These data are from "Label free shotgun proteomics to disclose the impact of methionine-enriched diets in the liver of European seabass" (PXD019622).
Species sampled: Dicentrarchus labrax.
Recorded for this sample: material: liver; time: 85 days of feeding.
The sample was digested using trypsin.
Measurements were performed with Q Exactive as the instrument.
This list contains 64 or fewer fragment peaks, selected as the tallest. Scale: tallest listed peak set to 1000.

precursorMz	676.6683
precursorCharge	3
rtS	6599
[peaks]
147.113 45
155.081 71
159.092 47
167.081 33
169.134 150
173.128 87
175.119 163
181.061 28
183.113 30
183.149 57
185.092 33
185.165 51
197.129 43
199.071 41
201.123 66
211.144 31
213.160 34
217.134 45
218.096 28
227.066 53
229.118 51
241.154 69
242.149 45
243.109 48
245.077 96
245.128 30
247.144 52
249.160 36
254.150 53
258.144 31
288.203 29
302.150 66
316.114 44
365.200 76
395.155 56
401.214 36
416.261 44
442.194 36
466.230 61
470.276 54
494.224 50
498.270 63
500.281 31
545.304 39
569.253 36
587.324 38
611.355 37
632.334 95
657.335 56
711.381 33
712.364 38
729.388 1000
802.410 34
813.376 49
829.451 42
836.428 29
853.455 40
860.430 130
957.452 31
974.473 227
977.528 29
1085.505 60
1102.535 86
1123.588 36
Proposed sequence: EDAPVGPFLQNMPSEQIR (99%)
Molecular formula: C88H138N24O29S
Calculated mass: 2026.9782 Da
Precursor mass error: +2.4 ppm
Protein: Eukaryotic translation initiation factor 3 subunit A (EIF3A, A0A8C4EDK6)
Protein's organism: Dicentrarchus labrax
Observed mass: 2026.983 Da
Order not shown by the fragments: E1-D2, P4-G6, P7-F8
Matched peaks: 155.08 -> internal GP, 167.08 -> internal PS-H2O, 169.13 -> internal PV-CO, 175.12 -> y1, 185.09 -> internal PS, 197.13 -> internal PV, 217.13 -> internal PF-CO, 227.07 -> b2-H2O, 242.15 -> internal LQ, 243.11 -> internal QN, 245.08 -> b2, 245.13 -> internal PF, 254.15 -> internal PVG, 288.20 -> y2, 302.15 -> internal GPF, 316.11 -> b3, 365.20 -> y6++, 395.16 -> b4-H2O, 416.26 -> y3, 442.19 -> internal PSEQ, 494.22 -> b5-H2O, 498.27 -> internal PVGPF, 545.30 -> y4, 569.25 -> b6, 611.36 -> internal PVGPFL, 632.33 -> y5, 711.38 -> y6-H2O, 712.36 -> y6-NH3, 729.39 -> y6, 813.38 -> b8, 860.43 -> y7, 957.45 -> y8-NH3, 974.47 -> y8, 1085.51 -> y9-NH3, 1102.54 -> y9